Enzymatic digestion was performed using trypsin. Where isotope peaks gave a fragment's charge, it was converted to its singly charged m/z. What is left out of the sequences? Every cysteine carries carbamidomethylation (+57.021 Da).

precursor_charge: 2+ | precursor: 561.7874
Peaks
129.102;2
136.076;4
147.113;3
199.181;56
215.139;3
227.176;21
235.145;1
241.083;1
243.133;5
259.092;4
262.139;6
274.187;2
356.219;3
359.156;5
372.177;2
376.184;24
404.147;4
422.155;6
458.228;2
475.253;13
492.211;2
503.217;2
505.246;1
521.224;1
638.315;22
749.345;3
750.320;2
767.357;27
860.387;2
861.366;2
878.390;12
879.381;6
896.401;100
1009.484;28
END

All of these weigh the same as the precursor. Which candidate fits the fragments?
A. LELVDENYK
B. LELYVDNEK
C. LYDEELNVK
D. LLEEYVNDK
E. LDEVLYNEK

D, i.e. LLEEYVNDK.

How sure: high, 99%
Peak labels: y1-H2O (129.10); imm. Y (136.08); y1 (147.11); a2 (199.18); int. LE-CO (215.14); b2 (227.18); int. EE-H2O (241.08); int. LE (243.13); int. EE (259.09); y2 (262.14); b3 (356.22); y3-NH3 (359.16); int. LEE (372.18); y3 (376.18); int. EEY-H2O (404.15); int. EEY (422.16); y4-NH3 (458.23); y4 (475.25); int. YVND (492.21); y8++ (505.25); int. EEYV (521.22); y5 (638.32); y6-H2O (749.35); y6 (767.36); y7-H2O (878.39); y7-NH3 (879.38); y7 (896.40); y8 (1009.48)